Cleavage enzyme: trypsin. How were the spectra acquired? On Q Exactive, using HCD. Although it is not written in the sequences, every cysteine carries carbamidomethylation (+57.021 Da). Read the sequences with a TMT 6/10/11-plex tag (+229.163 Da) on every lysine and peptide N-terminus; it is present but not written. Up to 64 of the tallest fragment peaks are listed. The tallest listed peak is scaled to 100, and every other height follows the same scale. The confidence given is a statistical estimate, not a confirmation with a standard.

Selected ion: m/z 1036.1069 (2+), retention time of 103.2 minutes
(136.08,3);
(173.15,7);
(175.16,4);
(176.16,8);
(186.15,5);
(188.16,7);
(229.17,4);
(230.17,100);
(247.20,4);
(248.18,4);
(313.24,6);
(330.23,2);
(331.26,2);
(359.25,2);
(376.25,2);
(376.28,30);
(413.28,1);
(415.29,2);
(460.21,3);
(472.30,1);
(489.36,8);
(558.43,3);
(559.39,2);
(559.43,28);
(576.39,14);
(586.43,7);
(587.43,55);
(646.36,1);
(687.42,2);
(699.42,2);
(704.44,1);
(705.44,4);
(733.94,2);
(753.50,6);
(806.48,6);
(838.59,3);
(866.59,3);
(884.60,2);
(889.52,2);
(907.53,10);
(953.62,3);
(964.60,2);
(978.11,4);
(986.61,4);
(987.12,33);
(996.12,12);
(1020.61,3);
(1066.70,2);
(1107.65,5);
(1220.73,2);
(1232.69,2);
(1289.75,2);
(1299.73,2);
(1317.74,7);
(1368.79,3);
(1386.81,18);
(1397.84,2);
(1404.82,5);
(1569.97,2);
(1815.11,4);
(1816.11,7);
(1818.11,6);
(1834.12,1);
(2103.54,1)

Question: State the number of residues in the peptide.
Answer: Length: 12 residues.

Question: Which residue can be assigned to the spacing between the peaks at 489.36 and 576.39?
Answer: Delta = 87.03; match: serine (S) (residue mass 87.03).

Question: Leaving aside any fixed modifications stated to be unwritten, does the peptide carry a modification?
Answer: Yes. To be listed: phosphorylation on S3.

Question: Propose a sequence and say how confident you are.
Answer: KPS[+79.9663]ISITTESLK - high, 99%

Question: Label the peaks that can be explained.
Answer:
230.17 whole tag
359.25 y1-NH3
376.28 y1
489.36 y2
559.43 a1
576.39 y3
587.43 b1
687.42 y4-H2O
699.42 b9-H3PO4 2+
705.44 y4
753.50 b3-H3PO4
806.48 y5
866.59 b4-H3PO4
889.52 y6-H2O
907.53 y6
953.62 b5-H3PO4
987.12 p-H3PO4 2+
1020.61 y7
1066.70 b6-H3PO4
1107.65 y8
1220.73 y9
1289.75 y10-H3PO4
1386.81 y11-H3PO4
1397.84 b9-H3PO4